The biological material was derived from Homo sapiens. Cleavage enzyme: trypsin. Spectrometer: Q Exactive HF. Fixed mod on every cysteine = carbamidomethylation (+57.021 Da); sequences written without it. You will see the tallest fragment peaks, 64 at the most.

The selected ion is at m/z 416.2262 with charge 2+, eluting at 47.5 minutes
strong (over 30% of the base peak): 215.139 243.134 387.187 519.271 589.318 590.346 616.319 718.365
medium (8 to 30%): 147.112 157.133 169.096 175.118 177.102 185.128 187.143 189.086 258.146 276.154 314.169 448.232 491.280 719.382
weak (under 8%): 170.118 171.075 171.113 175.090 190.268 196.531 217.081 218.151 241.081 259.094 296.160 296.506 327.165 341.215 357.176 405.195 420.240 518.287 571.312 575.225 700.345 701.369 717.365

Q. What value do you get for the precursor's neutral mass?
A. The expression (m/z − 1.00728) × 2 evaluates to 830.438 Da.

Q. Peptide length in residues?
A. Length: 7 residues.

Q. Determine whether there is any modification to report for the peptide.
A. Modifications to report: none.

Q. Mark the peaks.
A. y1 +K = 147.112 | y2 +E = 276.154 | y3 +E = 405.195 | y4 +L = 518.287 | y5 +A = 589.318 | y6 +E = 718.365 | b2 +LE = 243.134 | b3 +A = 314.169 | y2-18 = 258.146 | y3-18 = 387.187 | y5-18 = 571.312 | y6-18 = 700.345 | b3-18 = 296.160 | a2 = 215.139 | internal-AL-28 = 157.133 | internal-AL = 185.128 | internal-EE-18 = 241.081 | internal-EE = 259.094

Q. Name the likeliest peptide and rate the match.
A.
* LEALEEK: 95%
* LEAIEEK: 5%

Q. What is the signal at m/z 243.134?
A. The ion at m/z 243.134 is b2, corresponding to the first 2 residues (LE), charge 1+.